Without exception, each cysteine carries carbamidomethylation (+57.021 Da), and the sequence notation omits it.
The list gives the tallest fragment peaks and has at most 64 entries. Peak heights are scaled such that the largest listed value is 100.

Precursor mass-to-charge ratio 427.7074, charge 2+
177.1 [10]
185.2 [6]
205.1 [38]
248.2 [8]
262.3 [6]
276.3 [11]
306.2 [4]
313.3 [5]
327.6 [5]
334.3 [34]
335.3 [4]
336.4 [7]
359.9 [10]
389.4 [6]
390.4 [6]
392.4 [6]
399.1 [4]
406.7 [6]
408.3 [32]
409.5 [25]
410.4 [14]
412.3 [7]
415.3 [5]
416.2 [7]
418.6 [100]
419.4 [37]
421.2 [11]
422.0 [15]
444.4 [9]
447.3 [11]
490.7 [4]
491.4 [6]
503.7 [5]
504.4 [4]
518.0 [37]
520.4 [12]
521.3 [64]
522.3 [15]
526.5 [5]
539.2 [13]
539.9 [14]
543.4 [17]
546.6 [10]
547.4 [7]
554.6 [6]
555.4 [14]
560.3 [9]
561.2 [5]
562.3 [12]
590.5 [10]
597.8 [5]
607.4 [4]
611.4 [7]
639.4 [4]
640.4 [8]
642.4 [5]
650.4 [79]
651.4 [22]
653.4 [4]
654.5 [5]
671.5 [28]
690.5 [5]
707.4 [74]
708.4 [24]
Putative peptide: FGEICTK, probability 99%
Formula: C37H59N9O12S | Mass error: -0.2 ppm | Explained intensity: 50%
Peak annotations:
| m/z | ion |
|---|---|
| 177.1 | a2 |
| 205.1 | b2 |
| 248.2 | y2 |
| 306.2 | a3 |
| 334.3 | b3 |
| 408.3 | y3 |
| 418.6 | prec-H2O^2+ |
| 447.3 | b4 |
| 504.4 | y4-NH3 |
| 521.3 | y4 |
| 522.3 | y4 isotope |
| 607.4 | b5 |
| 650.4 | y5 |
| 651.4 | y5 isotope |
| 707.4 | y6 |

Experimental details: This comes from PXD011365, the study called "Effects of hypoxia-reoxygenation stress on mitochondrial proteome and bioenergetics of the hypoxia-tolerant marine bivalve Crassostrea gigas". Organism(s): Magallana gigas. Experimental condition: material: gill mitochondria; extract: phosphoprotein-enriched mitochondrial proteins. Protein cleavage by trypsin. Peptide fragmentation: CID. Fragments were measured at unit resolution, so match them within 0.5 m/z.